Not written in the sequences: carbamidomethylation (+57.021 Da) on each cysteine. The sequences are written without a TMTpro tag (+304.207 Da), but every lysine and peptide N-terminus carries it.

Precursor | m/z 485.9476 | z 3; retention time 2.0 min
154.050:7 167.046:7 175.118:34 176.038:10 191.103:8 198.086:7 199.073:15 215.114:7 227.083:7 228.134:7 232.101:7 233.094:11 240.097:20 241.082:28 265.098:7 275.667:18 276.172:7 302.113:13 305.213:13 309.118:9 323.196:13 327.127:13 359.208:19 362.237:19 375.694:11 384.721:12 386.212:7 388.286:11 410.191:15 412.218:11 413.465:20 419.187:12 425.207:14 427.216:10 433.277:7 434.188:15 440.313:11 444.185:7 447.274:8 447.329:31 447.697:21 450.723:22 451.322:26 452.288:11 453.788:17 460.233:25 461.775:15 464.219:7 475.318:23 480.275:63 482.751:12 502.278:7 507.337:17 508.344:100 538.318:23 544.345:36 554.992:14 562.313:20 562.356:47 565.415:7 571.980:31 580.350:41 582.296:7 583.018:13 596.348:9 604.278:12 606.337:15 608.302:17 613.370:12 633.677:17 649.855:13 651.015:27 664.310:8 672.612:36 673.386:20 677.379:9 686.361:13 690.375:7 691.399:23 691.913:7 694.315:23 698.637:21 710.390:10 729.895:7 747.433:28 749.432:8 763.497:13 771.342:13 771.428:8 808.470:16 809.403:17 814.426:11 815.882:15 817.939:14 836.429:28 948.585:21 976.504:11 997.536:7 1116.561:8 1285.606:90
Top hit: GISEQEGK (confidence 0.98)
Modified residues: only the fixed ones
Elemental formula: C50[13C]14H108N12[15N]4O21
Calculated monoisotopic mass: 1454.8226 Da
Backbone bonds with an ion: 6 of 7
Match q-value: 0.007
Fragment ions: 305.21 [whole tag] | 362.24 [b1] | 447.33 [a2] | 451.32 [y1] | 475.32 [b2] | 480.28 [p-NH3^3] | 482.75 [y6-NH3^2] | 508.34 [y2] | 544.35 [b3-H2O] | 562.36 [b3] | 673.39 [b4-H2O] | 691.40 [b4] | 747.43 [y4-H2O]

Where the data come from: The sample under study is from Homo sapiens. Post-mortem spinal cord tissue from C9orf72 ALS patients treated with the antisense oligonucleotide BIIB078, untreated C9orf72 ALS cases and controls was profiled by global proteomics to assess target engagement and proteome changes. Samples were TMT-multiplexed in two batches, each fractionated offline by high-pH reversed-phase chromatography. Recorded for this sample: run type: fraction series; material: spinal cord tissue; extract: high-pH reversed-phase peptide fraction; fraction: 62. Cleavage enzyme: trypsin. Note that the data were acquired on Orbitrap Astral with HCD fragmentation.